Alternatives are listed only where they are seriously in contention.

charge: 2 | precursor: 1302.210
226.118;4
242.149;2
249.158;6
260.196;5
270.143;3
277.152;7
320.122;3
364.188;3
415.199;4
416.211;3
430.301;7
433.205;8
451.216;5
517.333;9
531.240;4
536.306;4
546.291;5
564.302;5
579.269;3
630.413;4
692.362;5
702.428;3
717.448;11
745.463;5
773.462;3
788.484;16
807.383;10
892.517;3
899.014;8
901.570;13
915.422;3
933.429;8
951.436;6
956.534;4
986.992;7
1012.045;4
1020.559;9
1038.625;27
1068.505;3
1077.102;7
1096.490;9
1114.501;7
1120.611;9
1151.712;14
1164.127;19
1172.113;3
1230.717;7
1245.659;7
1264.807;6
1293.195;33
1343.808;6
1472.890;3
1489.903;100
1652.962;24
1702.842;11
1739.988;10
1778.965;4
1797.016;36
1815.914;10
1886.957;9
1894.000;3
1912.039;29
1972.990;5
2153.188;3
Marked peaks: y2 +LK at 260.20, y4 +GI at 430.30, y5 +S at 517.33, y6 +L at 630.41, y7 +S at 717.45, y8 +A at 788.48, y9 +L at 901.57, y10 +H at 1038.63, y11 +L at 1151.71, y12 +L at 1264.81, y14 +PQ at 1489.90, y14 2+ at 745.46, y15 +Y at 1652.96, y16 +S at 1739.99, y17 +G at 1797.02, y17 2+ at 899.01, y18 +D at 1912.04, y18 2+ at 956.53, y19 2+ +Q at 1020.56, y20 +L at 2153.19, y20 2+ at 1077.10, y21 2+ +S at 1120.61, y22 2+ +S at 1164.13, y23 2+ +Y at 1245.66, b2 +IY at 277.15, b3 +S at 364.19, b4 +S at 451.22, b5 +L at 564.30, b6 +Q at 692.36, b7 +D at 807.38, b9 +GS at 951.44, b10 +Y at 1114.50, b15 at 1702.84, b16 +L at 1815.91, b17 +A at 1886.96, y14-NH3 at 1472.89, y19-NH3 2+ at 1012.05, b4-H2O at 433.21, b5-H2O at 546.29, b9-H2O at 933.43, b10-H2O at 1096.49, a2 at 249.16, a5 at 536.31, p-H2O 2+ at 1293.20, internal PQ at 226.12, internal LQ at 242.15, internal SSLQ at 416.21, internal PQLLHL at 702.43
Match: IYSSLQDGSYPQLLHLASLSGILK (99%)
Modifications: none; Calculated mass: 2602.4007 Da; Explained intensity: 90%; Bonds covered: 20 of 23; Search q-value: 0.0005; Residues whose order the peaks leave open: P11-Q12, G21-I22, L23-K24

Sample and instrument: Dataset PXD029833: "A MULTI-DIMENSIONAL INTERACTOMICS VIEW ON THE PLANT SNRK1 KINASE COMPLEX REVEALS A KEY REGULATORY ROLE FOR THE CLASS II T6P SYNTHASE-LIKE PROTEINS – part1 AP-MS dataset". Species sampled: Arabidopsis thaliana. Enzyme: trypsin.